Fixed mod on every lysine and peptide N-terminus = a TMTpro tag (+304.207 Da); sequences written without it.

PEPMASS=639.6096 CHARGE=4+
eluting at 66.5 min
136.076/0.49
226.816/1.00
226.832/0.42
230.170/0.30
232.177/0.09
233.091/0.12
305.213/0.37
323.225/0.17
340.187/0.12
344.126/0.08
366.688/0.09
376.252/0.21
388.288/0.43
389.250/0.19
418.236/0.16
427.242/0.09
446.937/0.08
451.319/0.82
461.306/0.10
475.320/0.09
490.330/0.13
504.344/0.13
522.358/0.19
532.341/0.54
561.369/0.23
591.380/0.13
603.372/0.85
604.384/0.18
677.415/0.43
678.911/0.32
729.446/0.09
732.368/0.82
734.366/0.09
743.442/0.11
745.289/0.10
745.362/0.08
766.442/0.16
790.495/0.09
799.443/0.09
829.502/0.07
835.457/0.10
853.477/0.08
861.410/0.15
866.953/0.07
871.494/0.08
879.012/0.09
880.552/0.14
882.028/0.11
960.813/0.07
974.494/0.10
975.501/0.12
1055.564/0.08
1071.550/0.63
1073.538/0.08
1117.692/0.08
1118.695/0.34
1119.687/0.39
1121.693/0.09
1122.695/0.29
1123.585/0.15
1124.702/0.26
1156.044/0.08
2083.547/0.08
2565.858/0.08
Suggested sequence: AVGAYSAKQPLEPMDITR, probability 99%
PTMs: only the fixed ones; Molecular formula: C101[13C]14H189N25[15N]4O33S; Precursor error: +0.7 ppm; Explained intensity: 41%; Backbone bonds with an ion: 12 of 17; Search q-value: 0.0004; Observed mass: 2554.409 Da; Order not shown by the fragments: A7-K8, P13-D15, I16-R18
Fragment ions:
ion	m/z
imm. Y	136.076
tag ion	305.213
int PLE	340.187
int PMD	344.126
y6²⁺	366.688
b1	376.252
y3	389.250
b2	475.320
a3	504.344
b3	532.341
int SAK	591.380
b4	603.372
b8²⁺	678.911
y6	732.368
b5	766.442
b6-H2O	835.457
b6	853.477
y7	861.410
y8	974.494
y8 isotope	975.501
y9	1071.550

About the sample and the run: Protein digestion was performed with trypsin. Spectra from Orbitrap Fusion Lumos.